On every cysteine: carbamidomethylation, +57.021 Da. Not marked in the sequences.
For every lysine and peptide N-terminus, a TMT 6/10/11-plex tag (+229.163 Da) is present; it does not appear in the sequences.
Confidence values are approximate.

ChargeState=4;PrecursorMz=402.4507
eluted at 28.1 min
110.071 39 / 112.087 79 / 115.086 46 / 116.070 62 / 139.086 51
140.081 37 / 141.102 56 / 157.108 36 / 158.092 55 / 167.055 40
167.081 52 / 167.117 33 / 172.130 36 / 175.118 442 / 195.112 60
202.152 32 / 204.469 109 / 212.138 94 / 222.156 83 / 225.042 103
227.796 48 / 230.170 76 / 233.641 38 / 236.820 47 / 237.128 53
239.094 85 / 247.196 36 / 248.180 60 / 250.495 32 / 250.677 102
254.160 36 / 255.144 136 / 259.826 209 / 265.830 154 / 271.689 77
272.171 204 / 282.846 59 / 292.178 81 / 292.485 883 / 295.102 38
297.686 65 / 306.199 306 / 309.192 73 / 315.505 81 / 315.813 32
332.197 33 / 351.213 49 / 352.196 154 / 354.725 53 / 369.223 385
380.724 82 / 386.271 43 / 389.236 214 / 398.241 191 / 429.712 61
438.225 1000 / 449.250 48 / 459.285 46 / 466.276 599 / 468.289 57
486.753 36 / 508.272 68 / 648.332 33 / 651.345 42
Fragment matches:
- 175.118: y1 +R
- 272.171: y2 +P
- 369.223: y3 +P
- 466.276: y4 +P
- 233.641: y4(2+)
- 386.271: b1 +R
- 271.689: b2(2+) +R
- 237.128: b3(3+) +S(ph)
- 157.108: y1-H2O
- 158.092: y1-NH3
- 254.160: y2-H2O
- 255.144: y2-NH3
- 351.213: y3-H2O
- 352.196: y3-NH3
- 449.250: y4-NH3
- 306.199: b3-H3PO4(2+)
- 354.725: b4-H3PO4(2+)
- 438.225: b5-H3PO4(2+)
- 486.753: b6-H3PO4(2+)
- 167.117: int(PP-CO)
- 195.112: int(PP)
- 112.087: immonium R-NH3
- 230.170: intact tag
Possible identities:
- RRS(ph)PS(ph)PAPPPR - very strong, 99%
Formula: C60[13C]4H110N21[15N]O22P2 | Mass error: -0.5 ppm | Share of listed intensity explained: 52% | From protein: Serine/arginine repetitive matrix protein 1 (SRRM1, Q8IYB3) | Taxon: Homo sapiens | Measured neutral mass: 1605.774 Da

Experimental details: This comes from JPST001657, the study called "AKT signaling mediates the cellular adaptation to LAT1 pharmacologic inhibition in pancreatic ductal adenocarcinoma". The sample comes from Homo sapiens. Digested with trypsin. The mass spectrometer used for acquisition was Q Exactive.